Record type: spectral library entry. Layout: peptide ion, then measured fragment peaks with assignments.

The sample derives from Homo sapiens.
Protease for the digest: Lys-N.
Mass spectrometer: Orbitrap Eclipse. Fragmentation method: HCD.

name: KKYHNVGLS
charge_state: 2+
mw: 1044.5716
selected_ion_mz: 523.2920
ms2:
  129.1018: 100
  129.1132: 5
  130.0867: 7
  136.0756: 7  # imm(Y)
  143.1175: 22  # internal GL-CO
  147.1126: 7
  171.1120: 15  # internal GL
  186.1240: 15  # internal NV-CO
  214.1186: 15  # internal NV
  219.1343: 14  # y2
  229.0167: 13
  238.9618: 6
  258.1454: 7  # y3-H2O
  260.1986: 6
  271.1386: 8  # internal NVG
  301.1291: 6  # internal YH
  336.1866: 7  # b5²⁺
  363.2050: 8
  364.6947: 9
  371.7198: 28
  377.2101: 10  # b6-NH3²⁺
  385.7171: 23  # b6²⁺
  400.2328: 6
  405.7100: 22  # b7-NH3²⁺
  406.2202: 8
  414.2288: 61  # b7²⁺
  419.7521: 12
  421.2441: 8
  439.7506: 7
  448.2599: 13
  456.7724: 42
  462.2581: 18  # b8-NH3²⁺
  466.2717: 6
  466.7670: 7
  470.7707: 53  # b8²⁺
  498.7744: 5
  499.3224: 12
  514.2946: 16  # parent-H2O²⁺
  546.2858: 6
  547.2659: 10
  557.3127: 11  # b4
  571.2587: 8
  626.3256: 10  # y6
  639.2967: 10
  642.3466: 15
  671.3604: 6  # b5
  684.3484: 6
  699.3542: 6
  720.8298: 11
  753.4058: 9  # b6-NH3
  770.4255: 23  # b6
  771.4163: 11
  784.4466: 6
  785.4117: 6
  789.4019: 6  # y7
  810.4292: 11  # b7-NH3
  812.4308: 10
  815.4598: 18
  827.4550: 31  # b7
  898.5106: 6
  916.5219: 17
  917.4885: 20  # y8
  918.5076: 5
  940.5475: 7  # b8
Probability: 99%

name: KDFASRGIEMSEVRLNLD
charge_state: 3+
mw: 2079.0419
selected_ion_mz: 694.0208
ms2:
  120.0803: 12  # imm(F)
  129.1020: 65
  129.1134: 4  # imm(R)
  134.0450: 3  # y1
  136.0753: 7
  141.1033: 3
  157.1339: 3
  159.0916: 4
  183.1496: 3
  197.1657: 3
  199.1068: 4
  226.1183: 6  # b2-H2O
  227.1021: 6  # b2-NH3
  229.0218: 12
  244.1303: 6  # b2
  373.1849: 3  # b3-H2O
  424.2483: 3
  502.7603: 6  # b9²⁺
  530.2828: 4
  603.3300: 3
  611.9785: 3
  612.3199: 6
  640.6787: 3
  649.6765: 3
  676.3301: 6  # b12²⁺
  682.6779: 3
  682.8403: 3
  683.0001: 4
  688.0215: 7  # parent-H2O³⁺
  688.3469: 19  # y12²⁺
  690.3493: 3
  729.4211: 8  # y6
  733.2421: 3
  766.4136: 3  # y13²⁺
  795.9044: 4
  804.4193: 3
  809.9178: 6  # y14²⁺
  816.9283: 3
  830.0698: 4
  830.4193: 5
  839.4232: 3
  845.4355: 17  # y15²⁺
  853.4230: 3
  858.4577: 6  # y7
  895.4752: 3
  895.9567: 3
  896.4752: 3
  906.4240: 3
  909.4619: 4
  909.9665: 8  # y16-H2O²⁺
  917.4761: 6  # b16²⁺
  917.9796: 9  # b16²⁺ M+1
  918.9658: 53  # y16²⁺
  945.4932: 13  # y8
  961.4509: 3
  967.4809: 5  # y17-H2O²⁺
  967.9711: 12  # y17-NH3²⁺
  976.4792: 100  # y17²⁺
  981.4719: 8
  1004.5229: 5  # b9
  1076.5415: 10  # y9
  1080.9347: 4
  1205.5764: 5  # y10
  1375.6902: 3  # y12
Probability: 99%